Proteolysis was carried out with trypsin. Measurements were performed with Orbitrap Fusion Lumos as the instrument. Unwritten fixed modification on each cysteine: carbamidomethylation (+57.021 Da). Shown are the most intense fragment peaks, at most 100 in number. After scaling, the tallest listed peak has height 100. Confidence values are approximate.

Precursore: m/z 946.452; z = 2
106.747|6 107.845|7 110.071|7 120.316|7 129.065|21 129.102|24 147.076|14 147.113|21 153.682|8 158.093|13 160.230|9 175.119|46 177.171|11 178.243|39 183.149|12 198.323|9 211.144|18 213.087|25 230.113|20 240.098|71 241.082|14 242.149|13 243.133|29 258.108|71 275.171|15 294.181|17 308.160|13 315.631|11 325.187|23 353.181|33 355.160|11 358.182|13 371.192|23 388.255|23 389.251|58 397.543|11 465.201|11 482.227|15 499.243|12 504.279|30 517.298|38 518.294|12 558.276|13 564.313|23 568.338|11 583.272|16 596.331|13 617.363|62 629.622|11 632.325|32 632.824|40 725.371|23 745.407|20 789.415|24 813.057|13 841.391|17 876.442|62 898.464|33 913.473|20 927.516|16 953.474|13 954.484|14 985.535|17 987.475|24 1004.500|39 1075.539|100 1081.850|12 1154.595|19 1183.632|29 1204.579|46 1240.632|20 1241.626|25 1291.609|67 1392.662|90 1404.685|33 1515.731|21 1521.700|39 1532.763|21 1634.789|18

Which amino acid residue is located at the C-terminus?
Arginine, symbol R.

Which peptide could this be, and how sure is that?
EQLETSEAQSGDIDLTR
Reliability: secure

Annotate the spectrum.
175.119 y1 | 389.251 y3 | 504.279 y4 | 617.363 y5 | 789.415 y7 | 876.442 y8 | 1004.500 y9 | 1075.539 y10 | 1204.579 y11 | 1291.609 y12 | 1392.662 y13 | 1521.700 y14 | 1634.789 y15 | 258.108 b2 | 371.192 b3 | 158.093 y1-NH3 | 987.475 y9-NH3 | 240.098 b2-H2O | 241.082 b2-NH3 | 353.181 b3-H2O | 482.227 b4-H2O | 583.272 b5-H2O | 230.113 a2 | 242.149 int. QL | 243.133 int. LE

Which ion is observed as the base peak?
m/z 1075.539 is due to y10, that is, the last 10 residues (AQSGDIDLTR), charge 1+.

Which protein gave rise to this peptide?
Phenylalanine--tRNA ligase alpha subunit (pheS, A0A0T7AQ29), residues 76 to 92.

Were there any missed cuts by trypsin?
None were missed.